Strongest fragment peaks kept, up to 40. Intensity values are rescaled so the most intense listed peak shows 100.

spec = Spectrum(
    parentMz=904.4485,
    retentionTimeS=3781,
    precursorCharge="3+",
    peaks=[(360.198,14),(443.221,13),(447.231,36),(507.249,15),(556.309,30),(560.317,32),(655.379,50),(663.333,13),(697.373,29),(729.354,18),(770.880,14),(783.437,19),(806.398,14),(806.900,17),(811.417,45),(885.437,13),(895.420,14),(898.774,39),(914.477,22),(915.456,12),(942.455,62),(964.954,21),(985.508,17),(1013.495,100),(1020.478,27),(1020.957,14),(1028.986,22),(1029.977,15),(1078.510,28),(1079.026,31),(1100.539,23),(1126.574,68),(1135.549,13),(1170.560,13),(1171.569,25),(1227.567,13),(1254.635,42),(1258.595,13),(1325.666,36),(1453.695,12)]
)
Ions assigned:
360.20	y3
443.22	b4
447.23	y4
507.25	y9++
556.31	b5
560.32	y5
655.38	b6
663.33	y12++
697.37	y6
729.35	b14++
770.88	y14++
783.44	b7
806.40	y15++
806.90	y15++ iso1
811.42	y7
885.44	b17++
898.77	precursor-NH3+++
914.48	b8
942.46	y8
964.95	y18++
985.51	b9
1013.50	y9
1020.48	y19-NH3++
1028.99	y19++
1078.51	y20++
1100.54	b10
1126.57	y10
1170.56	y22++
1171.57	b11
1254.64	y11
1258.60	b12
1325.67	y12
Likeliest peptide: KENALVQMADASQAQLAMNHLSGQR
Confidence: 0.99
Modifications: none; Formula: C111H187N37O38S2; Calculated mass: 2710.3279 Da; Share of listed intensity explained: 88%; Cleavages seen: 20 of 24; Source protein: Polypyrimidine tract-binding protein 3 (Ptbp3, Q8BHD7); Measured neutral mass: 2710.324 Da; Order not shown by the fragments: K1-N3, G23-R25

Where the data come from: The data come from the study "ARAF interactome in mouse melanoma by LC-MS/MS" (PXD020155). organism=Mus musculus. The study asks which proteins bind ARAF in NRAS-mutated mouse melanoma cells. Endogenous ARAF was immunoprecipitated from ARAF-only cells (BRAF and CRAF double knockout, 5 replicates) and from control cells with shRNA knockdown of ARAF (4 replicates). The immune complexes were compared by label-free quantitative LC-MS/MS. Experimental condition: strain: NRAS-mutated mouse melanoma cells; material: cultured melanoma cells; medium: HAM F-12 with 10% fetal bovine serum; extract: anti-ARAF immunoprecipitation, on-bead tryptic digest. Proteins were subjected to digestion with trypsin. How were the spectra acquired? On Q Exactive HF-X, using HCD.